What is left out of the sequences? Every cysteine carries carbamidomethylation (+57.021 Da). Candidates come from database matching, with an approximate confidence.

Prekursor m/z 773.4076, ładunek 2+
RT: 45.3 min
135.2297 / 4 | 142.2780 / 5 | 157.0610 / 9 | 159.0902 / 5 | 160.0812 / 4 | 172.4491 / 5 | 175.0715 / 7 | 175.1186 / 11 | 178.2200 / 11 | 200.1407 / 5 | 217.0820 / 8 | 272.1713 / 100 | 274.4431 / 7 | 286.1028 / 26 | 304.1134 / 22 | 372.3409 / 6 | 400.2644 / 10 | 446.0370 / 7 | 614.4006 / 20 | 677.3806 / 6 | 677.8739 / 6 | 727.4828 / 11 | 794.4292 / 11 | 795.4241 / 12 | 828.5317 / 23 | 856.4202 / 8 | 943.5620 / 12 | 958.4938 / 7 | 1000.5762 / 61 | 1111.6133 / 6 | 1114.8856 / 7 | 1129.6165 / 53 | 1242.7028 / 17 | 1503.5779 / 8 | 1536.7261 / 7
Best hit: SSELEGDTITLKPR, probability 0.99
Modified residues: none
Molecular formula: C65H112N18O25
Bond coverage: 11 of 13
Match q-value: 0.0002
Source protein: Serine/threonine-protein kinase MARK2 (MARK2, Q7KZI7)
Location: 365-378
Species: Homo sapiens
Precursor neutral mass: 1544.801 Da
Fragment ions: 175.1186 is y1 | 272.1713 is y2 | 400.2644 is y3 | 614.4006 is y5 | 727.4828 is y6 | 828.5317 is y7 | 943.5620 is y8 | 1000.5762 is y9 | 1129.6165 is y10 | 1242.7028 is y11 | 175.0715 is b2 | 304.1134 is b3 | 1111.6133 is y10-H2O | 677.3806 is y12-H2O(2+) | 677.8739 is y12-NH3(2+) | 157.0610 is b2-H2O | 286.1028 is b3-H2O | 217.0820 is SE internal

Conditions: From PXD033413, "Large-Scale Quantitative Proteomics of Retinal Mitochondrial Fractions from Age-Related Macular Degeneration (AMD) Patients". Species: Homo sapiens. Proteins were proteolysed with trypsin. Data acquired on Orbitrap Fusion Lumos.